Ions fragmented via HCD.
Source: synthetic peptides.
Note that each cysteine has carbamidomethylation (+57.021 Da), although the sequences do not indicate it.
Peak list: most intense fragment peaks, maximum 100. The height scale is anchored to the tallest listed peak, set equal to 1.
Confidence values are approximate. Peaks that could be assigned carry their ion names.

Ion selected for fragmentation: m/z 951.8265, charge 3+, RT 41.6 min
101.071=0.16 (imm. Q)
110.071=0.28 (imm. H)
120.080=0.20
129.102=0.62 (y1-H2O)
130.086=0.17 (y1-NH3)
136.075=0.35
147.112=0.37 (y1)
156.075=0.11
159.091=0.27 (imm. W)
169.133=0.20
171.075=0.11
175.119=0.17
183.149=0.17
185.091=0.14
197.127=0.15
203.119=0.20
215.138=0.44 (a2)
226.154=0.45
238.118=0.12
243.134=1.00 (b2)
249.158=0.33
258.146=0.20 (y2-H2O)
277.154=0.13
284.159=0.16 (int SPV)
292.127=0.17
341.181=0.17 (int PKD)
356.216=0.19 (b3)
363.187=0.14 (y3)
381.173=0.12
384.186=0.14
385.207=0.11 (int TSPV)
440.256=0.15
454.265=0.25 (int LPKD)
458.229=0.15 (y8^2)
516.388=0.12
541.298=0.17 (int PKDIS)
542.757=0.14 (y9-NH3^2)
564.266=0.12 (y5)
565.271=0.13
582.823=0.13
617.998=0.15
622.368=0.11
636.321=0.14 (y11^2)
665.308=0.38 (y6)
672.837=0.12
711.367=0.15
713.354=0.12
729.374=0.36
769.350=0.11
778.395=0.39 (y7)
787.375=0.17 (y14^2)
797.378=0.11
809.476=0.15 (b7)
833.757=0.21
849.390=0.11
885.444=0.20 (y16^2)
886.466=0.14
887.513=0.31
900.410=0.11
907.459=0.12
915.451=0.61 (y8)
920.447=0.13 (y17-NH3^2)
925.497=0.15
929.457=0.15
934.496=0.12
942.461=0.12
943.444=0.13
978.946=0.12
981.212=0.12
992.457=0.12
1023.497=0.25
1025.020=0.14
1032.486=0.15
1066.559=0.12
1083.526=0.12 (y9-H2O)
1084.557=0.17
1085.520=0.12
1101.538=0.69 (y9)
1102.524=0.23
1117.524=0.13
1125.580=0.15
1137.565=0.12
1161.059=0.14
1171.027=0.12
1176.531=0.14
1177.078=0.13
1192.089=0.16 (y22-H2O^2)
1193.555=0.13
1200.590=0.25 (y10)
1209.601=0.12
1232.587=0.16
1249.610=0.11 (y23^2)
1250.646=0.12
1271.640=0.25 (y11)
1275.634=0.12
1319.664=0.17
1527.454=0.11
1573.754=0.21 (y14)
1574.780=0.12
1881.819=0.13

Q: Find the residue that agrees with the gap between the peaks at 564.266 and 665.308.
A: Observed 101.042, residue mass 101.048, matched to threonine (T).

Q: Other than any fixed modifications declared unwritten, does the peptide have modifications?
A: No modification to report.

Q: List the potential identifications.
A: IELPKDISTSPVSSQAVWHLTNSSEK
Est. probability: 99%
Other candidates: none close